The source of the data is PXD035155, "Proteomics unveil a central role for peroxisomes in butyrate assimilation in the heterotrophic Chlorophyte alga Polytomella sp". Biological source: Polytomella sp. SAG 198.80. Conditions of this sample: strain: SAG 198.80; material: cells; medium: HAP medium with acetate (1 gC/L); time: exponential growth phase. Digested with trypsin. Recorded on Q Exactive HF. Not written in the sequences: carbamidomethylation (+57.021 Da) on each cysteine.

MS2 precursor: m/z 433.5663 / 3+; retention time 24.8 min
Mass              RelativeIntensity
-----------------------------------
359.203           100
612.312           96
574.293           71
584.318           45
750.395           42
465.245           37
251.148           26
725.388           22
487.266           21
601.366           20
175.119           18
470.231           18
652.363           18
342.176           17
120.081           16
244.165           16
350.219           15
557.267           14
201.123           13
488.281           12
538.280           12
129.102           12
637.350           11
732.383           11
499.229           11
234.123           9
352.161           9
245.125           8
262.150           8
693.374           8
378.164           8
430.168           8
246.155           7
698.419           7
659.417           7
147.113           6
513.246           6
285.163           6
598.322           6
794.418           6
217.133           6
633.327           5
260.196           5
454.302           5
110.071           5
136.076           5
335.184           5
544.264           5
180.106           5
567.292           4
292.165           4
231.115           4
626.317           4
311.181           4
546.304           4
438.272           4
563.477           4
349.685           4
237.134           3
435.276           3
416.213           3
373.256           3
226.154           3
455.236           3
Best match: LHVDFLSQPSR (confidence 99%)
Molecular formula: C58H91N17O17
Calculated monoisotopic mass: 1297.6779 Da
Precursor mass error: -0.6 ppm
Cleavages seen: 9 of 10
Source protein: GST N-terminal domain-containing protein (PPAR00522_LOCUS17437, A0A7S0VEM9)
Residues: 5-15
Order taken from the database: L1-H2
Ion assignments:
m/z 110.07: imm H
m/z 120.08: imm F
m/z 175.12: y1
m/z 180.11: y3^2
m/z 201.12: internal-LS
m/z 237.13: internal-HV
m/z 245.13: y2-17
m/z 251.15: b2
m/z 262.15: y2
m/z 335.18: y6-18^2
m/z 342.18: y3-17
m/z 350.22: b3
m/z 352.16: internal-HVD
m/z 359.20: y3
m/z 465.25: b4
m/z 470.23: y4-17
m/z 487.27: y4
m/z 499.23: internal-HVDF
m/z 557.27: y5-17
m/z 574.29: y5
m/z 584.32: a5
m/z 612.31: b5
m/z 794.42: b7-18